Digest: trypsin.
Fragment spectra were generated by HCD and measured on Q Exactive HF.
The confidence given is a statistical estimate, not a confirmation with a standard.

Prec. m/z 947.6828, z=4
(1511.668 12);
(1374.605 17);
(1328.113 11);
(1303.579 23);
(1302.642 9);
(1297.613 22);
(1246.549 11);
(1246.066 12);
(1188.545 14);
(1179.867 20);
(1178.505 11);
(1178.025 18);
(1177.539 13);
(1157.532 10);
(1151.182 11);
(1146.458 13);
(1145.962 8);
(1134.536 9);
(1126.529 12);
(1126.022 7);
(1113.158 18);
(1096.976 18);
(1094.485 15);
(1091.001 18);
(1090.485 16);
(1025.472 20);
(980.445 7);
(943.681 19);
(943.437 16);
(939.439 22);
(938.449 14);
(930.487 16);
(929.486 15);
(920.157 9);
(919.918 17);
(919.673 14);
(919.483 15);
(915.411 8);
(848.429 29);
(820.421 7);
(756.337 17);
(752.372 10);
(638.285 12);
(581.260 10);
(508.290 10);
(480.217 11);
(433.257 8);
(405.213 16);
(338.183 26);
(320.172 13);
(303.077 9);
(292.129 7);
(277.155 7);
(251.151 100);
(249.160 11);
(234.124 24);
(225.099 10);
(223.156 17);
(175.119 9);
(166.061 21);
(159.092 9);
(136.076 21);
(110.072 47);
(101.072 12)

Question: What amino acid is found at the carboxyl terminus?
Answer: It is arginine (R).

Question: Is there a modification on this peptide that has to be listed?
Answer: No.

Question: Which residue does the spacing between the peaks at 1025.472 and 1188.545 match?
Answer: Here the gap is 163.073, a match for tyrosine (Y) with its residue mass of 163.063.

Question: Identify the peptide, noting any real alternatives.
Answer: LHSLGPEDEGVYHCAPSAWVQHADYSWYQAGSAR
How sure: 0.99
Alternative assignments: none in contention

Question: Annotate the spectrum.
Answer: imm. Q (101.072), imm. H (110.072), imm. Y (136.076), imm. W (159.092), y1 (175.119), a2 (223.156), HS internal (225.099), b2 (251.151), YQ internal (292.129), b3-H2O (320.172), b3 (338.183), b4-H2O (433.257), b5 (508.290), y7 (752.372), y13++ (756.337), y8 (938.449), precursor-NH3++++ (943.437), precursor-NH3++++ isotope (943.681), y26+++ (980.445), y9 (1025.472), y19++ (1090.485), y30+++ (1113.158), y20++ (1126.022), y20++ isotope (1126.529), b11 (1134.536), y21++ (1177.539), y32+++ (1179.867), y10 (1188.545), y22++ (1246.066), b12 (1297.613), y11 (1303.579), y12 (1374.605), y13 (1511.668)

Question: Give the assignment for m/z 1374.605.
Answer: Identity of m/z 1374.605: y12 - the last 12 residues (ADYSWYQAGSAR), charge 1+.

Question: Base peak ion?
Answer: The peak at m/z 251.151 is b2: the first 2 residues (LH), charge 1+.

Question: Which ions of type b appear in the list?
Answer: b2, b3, b5, b11 and b12.